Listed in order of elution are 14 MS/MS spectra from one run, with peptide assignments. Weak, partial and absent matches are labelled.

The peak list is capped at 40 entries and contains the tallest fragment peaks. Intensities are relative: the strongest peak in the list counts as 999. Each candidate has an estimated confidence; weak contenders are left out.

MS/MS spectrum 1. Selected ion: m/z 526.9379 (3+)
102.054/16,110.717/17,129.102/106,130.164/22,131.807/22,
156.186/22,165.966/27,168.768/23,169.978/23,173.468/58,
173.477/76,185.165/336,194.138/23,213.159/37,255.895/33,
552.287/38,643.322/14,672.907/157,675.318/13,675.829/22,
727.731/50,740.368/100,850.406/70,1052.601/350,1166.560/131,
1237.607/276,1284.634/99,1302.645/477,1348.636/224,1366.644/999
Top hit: VIEAMGKAEAERM(ox)K
Probability correct: 0.90
Fragment assignments:
m/z 102.054: imm. E
m/z 129.102: y1-H2O
m/z 185.165: a2
m/z 213.159: b2
m/z 643.322: b12²⁺
m/z 675.318: y12-NH3²⁺
m/z 740.368: y13²⁺
m/z 850.406: y7
m/z 1166.560: y10
m/z 1237.607: y11
m/z 1302.645: y12-CH4SO
m/z 1348.636: y12-H2O
m/z 1366.644: y12

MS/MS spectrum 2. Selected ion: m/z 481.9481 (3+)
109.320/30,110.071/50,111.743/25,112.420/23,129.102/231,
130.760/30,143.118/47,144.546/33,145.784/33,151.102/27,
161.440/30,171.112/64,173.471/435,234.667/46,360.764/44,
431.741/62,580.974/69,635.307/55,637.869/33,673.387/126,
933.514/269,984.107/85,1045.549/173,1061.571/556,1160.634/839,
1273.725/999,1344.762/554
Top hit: VAIVQAVSAHRHR
Probability correct: 0.98
Fragment assignments:
m/z 110.071: imm. H
m/z 143.118: a2
m/z 171.112: b2
m/z 431.741: y7²⁺
m/z 933.514: y8
m/z 1061.571: y9
m/z 1160.634: y10
m/z 1273.725: y11
m/z 1344.762: y12

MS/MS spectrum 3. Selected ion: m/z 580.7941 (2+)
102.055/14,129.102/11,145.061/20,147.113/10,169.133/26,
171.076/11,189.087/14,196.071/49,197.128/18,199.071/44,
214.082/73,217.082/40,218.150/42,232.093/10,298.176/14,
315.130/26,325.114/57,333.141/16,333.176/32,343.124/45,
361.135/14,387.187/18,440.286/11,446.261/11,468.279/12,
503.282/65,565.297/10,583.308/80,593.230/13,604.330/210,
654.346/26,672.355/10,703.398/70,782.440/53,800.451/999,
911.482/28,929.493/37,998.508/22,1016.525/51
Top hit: ADSSPVKAGVET
Probability correct: 0.90
Fragment assignments:
m/z 102.055: y1-H2O
m/z 169.133: internal PV-CO
m/z 197.128: internal PV
m/z 333.141: a4
m/z 343.124: b4-H2O
m/z 361.135: b4
m/z 387.187: y4-H2O
m/z 604.330: y6
m/z 703.398: y7
m/z 782.440: y8-H2O
m/z 800.451: y8

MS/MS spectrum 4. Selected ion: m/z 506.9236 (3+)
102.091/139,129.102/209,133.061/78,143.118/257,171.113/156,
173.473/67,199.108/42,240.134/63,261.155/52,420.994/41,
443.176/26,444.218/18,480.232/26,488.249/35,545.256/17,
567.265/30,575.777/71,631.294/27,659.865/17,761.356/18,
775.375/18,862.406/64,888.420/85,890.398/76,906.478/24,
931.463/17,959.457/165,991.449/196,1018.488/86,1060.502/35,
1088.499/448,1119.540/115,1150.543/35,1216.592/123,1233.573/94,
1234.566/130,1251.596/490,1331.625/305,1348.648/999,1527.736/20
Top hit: AVPTDEARAFAEKN
Probability correct: 0.90
Fragment assignments:
m/z 133.061: y1
m/z 143.118: a2
m/z 171.113: b2
m/z 199.108: internal PT
m/z 261.155: y2
m/z 443.176: internal PTDE
m/z 567.265: y10-NH3²⁺
m/z 575.777: y10²⁺
m/z 906.478: y8
m/z 1018.488: y9-NH3
m/z 1150.543: y10
m/z 1234.566: y11-NH3
m/z 1251.596: y11
m/z 1331.625: y12-NH3
m/z 1348.648: y12

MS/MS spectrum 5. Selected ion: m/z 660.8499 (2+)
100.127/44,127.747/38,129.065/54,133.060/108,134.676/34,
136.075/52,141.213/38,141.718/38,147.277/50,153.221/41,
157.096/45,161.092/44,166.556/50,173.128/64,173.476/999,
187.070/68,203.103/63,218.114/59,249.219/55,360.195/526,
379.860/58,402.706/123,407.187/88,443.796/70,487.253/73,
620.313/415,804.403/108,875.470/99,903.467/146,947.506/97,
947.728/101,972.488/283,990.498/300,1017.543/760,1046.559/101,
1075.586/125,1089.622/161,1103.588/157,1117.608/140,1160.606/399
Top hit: TYRAQPSVSLGAA
Probability correct: 0.99
Fragment assignments:
m/z 136.075: imm. Y
m/z 161.092: y2
m/z 218.114: y3
m/z 402.706: b7²⁺
m/z 620.313: b5
m/z 804.403: b7
m/z 875.470: a8
m/z 903.467: b8
m/z 972.488: b9-H2O
m/z 990.498: b9
m/z 1075.586: a10
m/z 1103.588: b10
m/z 1160.606: b11

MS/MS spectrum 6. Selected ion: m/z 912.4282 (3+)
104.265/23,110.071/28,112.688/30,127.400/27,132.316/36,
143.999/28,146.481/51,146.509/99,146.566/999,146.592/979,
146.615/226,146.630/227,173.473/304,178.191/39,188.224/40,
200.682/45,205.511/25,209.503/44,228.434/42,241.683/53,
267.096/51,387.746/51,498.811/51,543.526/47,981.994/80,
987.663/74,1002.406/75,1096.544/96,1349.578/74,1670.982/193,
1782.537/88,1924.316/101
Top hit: no confident match

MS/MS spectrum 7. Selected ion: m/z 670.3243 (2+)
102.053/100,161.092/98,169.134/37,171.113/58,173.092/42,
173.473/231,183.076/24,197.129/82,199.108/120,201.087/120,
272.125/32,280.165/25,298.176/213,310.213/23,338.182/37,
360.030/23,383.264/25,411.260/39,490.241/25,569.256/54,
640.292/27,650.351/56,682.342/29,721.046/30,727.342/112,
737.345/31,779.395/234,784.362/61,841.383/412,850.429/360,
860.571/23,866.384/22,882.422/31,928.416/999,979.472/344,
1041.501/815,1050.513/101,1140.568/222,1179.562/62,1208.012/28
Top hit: LPAEPAAEAEAEAA
Probability correct: 0.90
Fragment assignments:
m/z 161.092: y2
m/z 272.125: y3-H2O
m/z 569.256: internal PAAEAE
m/z 650.351: b7
m/z 779.395: b8
m/z 850.429: b9
m/z 979.472: b10
m/z 1050.513: b11
m/z 1179.562: b12

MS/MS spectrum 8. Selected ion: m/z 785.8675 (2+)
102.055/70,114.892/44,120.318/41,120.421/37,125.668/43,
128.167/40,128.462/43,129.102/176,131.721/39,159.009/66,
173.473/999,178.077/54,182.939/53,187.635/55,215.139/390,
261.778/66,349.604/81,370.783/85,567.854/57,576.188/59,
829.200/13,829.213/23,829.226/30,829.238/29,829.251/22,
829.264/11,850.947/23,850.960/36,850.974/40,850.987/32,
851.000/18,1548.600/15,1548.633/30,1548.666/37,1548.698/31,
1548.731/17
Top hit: none found

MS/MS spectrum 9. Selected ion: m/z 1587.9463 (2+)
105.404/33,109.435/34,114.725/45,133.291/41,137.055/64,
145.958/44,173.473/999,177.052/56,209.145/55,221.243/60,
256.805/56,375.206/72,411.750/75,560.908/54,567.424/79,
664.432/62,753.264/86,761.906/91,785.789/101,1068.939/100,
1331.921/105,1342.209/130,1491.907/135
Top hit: none found

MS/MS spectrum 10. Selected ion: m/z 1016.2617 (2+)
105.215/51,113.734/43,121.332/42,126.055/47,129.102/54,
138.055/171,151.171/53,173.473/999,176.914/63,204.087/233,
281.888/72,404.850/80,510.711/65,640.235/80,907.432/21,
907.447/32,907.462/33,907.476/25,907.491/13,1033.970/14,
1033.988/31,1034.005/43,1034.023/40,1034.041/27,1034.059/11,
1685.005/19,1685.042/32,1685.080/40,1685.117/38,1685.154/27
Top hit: not identified

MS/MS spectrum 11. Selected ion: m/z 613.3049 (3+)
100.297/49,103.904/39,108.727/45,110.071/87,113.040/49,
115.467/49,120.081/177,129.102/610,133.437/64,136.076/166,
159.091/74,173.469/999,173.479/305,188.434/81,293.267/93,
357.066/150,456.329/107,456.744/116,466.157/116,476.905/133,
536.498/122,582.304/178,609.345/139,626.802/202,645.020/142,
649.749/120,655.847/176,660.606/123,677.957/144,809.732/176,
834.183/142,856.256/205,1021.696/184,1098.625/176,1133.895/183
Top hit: no reliable match

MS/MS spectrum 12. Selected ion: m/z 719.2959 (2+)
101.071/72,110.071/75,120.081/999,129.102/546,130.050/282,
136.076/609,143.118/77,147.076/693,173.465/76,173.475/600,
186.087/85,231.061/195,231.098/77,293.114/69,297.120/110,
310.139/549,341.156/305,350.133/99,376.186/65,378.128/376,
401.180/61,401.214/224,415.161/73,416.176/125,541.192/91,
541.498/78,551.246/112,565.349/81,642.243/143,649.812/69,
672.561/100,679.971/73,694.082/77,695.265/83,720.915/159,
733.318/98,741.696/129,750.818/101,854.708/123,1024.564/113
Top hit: DDFYTATEGQYQ
Probability correct: 0.95
Fragment assignments:
m/z 101.071: imm. Q
m/z 120.081: imm. F
m/z 130.050: y1-NH3
m/z 136.076: imm. Y
m/z 147.076: y1
m/z 186.087: internal GQ
m/z 231.061: b2
m/z 231.098: internal TE
m/z 293.114: y2-NH3
m/z 310.139: y2
m/z 350.133: a3
m/z 378.128: b3
m/z 416.176: internal TEGQ
m/z 541.192: b4
m/z 642.243: b5
m/z 695.265: b6-H2O

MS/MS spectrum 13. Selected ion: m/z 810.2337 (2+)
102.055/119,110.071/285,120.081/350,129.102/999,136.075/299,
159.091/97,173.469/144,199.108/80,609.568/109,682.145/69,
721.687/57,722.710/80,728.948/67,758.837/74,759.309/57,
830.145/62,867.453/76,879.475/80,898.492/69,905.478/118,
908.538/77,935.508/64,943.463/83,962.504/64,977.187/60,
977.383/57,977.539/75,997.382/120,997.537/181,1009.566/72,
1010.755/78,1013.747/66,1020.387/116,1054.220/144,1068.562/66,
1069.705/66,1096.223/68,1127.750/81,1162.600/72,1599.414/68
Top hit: unassigned

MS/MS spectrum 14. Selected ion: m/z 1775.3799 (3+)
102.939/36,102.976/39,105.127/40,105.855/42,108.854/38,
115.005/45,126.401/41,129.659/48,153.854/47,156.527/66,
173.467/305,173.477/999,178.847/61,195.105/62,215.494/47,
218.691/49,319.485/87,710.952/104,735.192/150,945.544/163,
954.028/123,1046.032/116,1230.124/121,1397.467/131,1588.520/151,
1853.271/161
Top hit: no reliable match

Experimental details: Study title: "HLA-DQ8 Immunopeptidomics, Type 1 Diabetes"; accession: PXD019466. Sample origin: Homo sapiens. There was no protease digestion in this experiment. Acquisition instrument: Orbitrap Fusion.